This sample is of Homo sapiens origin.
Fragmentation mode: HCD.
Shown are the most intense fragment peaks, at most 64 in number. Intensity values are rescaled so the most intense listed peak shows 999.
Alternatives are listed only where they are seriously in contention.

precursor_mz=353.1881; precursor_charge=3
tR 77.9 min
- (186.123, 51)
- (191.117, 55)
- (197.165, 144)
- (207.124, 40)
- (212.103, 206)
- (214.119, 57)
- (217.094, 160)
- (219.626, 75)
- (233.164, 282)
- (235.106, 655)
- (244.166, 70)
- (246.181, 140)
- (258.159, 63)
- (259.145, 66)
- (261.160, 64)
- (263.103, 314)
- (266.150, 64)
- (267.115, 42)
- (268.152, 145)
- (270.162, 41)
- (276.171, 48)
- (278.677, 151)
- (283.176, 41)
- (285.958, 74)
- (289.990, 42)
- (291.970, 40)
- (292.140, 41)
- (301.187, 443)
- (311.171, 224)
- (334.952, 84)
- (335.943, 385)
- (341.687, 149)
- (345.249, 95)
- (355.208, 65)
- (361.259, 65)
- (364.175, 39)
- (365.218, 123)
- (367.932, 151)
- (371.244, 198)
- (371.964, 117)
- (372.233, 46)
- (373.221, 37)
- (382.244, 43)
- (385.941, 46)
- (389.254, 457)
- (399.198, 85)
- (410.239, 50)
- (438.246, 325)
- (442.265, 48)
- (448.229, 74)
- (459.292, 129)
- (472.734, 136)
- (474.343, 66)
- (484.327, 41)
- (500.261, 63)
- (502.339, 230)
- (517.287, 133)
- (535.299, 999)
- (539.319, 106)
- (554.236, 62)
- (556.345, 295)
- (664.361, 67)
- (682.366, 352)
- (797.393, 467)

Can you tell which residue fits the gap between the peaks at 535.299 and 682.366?
The gap is 147.067, which matches phenylalanine (F), residue mass 147.068.

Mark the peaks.
y4(2+) at 219.626, a2 at 233.164, y2 at 244.166, b2 at 261.160, y5(2+) at 268.152, y3-H2O at 283.176, internal PHG at 292.140, y3 at 301.187, y6(2+) at 341.687, y7(2+) at 399.198, y4 at 438.246, y8(2+) at 472.734, y5 at 535.299, y6 at 682.366, y7 at 797.393

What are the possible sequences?
- LFDFPHGPK, 99%

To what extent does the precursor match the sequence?
Since the calculated m/z is 353.1870, the error works out to +3.0 ppm.

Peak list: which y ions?
y2, y3, y4, y5, y6, y7 and y8.

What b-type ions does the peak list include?
b2.